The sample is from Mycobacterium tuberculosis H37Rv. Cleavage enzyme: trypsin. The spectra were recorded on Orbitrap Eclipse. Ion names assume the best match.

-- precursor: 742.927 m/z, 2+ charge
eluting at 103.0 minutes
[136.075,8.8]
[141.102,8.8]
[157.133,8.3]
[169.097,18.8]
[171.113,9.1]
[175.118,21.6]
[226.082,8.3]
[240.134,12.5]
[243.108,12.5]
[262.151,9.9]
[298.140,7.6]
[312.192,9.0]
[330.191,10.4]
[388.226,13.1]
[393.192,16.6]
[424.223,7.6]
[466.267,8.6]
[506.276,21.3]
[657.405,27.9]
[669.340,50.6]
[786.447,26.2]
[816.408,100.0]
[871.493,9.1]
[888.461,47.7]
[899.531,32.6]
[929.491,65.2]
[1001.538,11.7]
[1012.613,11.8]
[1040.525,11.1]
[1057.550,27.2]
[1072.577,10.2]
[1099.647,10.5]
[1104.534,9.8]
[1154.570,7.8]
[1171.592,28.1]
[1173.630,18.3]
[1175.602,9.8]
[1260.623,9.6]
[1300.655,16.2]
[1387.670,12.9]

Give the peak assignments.
a2 at 157.133, y1 at 175.118, y4 at 388.226, y7 at 657.405, y8 at 786.447, y9 at 899.531, y10 at 1012.613, y11 at 1099.647

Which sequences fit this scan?
* LASNSLLEGLVVGGR | high
Likely interfering peptide: VSENQLFYLMSR/2 at m/z 743.87, with y2 at 262.151, y3 at 393.192, y4 at 506.276, y5 at 669.340, y6 at 816.408, y7 at 929.491, y8 at 1057.550, y9 at 1171.592, y11 at 1387.670